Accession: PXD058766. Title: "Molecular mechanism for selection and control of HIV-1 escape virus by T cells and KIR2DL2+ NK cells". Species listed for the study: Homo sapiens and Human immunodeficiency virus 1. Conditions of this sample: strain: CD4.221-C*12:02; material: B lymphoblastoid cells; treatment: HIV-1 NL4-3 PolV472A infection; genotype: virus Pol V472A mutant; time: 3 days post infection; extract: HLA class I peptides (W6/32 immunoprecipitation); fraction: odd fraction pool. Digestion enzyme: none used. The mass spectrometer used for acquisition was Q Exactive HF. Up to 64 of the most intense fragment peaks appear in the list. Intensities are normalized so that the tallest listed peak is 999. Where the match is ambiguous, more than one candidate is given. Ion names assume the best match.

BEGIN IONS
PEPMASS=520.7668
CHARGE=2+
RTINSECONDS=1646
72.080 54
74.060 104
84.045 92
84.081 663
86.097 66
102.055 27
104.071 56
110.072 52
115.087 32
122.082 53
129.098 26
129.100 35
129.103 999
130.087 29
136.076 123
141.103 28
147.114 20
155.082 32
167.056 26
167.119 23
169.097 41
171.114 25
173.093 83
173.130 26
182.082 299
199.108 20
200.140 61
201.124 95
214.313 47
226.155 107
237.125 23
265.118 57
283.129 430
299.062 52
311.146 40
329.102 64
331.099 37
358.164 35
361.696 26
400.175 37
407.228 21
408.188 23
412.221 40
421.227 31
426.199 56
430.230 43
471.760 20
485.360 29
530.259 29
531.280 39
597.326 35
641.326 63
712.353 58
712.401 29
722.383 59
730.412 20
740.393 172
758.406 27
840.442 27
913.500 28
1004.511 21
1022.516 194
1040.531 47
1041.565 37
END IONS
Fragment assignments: 182.082 (y1), 283.129 (y2), 597.326 (y5), 712.353 (y6), 840.442 (y7), 758.406 (b7), 430.230 (b8(2+)), 265.118 (y2-H2O), 426.199 (b4-H2O), 641.326 (b6-H2O), 740.393 (b7-H2O), 421.227 (b8-H2O(2+)), 102.055 (a1), 173.093 (a2), 730.412 (a7), 1040.531 (p), 72.080 (imm. V), 74.060 (imm. T), 84.045 (imm. E-H2O), 84.081 (imm. K-NH3), 136.076 (imm. Y)
Suggested sequence: EAKDSKVTY [near certain, 99%]
Monoisotopic mass: 1039.5186 Da; Stretches of unproven order: E1-A2, S5-V7